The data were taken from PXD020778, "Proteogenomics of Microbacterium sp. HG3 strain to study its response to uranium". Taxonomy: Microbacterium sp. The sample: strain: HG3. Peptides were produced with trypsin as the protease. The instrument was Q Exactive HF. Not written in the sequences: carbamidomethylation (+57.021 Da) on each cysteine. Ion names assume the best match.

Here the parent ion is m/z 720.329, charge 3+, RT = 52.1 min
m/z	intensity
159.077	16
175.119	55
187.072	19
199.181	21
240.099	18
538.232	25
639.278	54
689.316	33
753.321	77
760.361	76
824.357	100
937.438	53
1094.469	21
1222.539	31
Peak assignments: y1 (175.119), y4 (538.232), y5 (639.278), y6 (753.321), y7 (824.357), y8 (937.438), b10 (1094.469), b11 (1222.539), y6-CH4SO (689.316), y7-CH4SO (760.361), internal GE-CO (159.077), internal GE (187.072)
Interpretation: YKGLGEMDAEQLANTTM(ox)DR
ID confidence: highly likely
Competing matches: none in contention
Molecular formula: C88H143N25O34S2
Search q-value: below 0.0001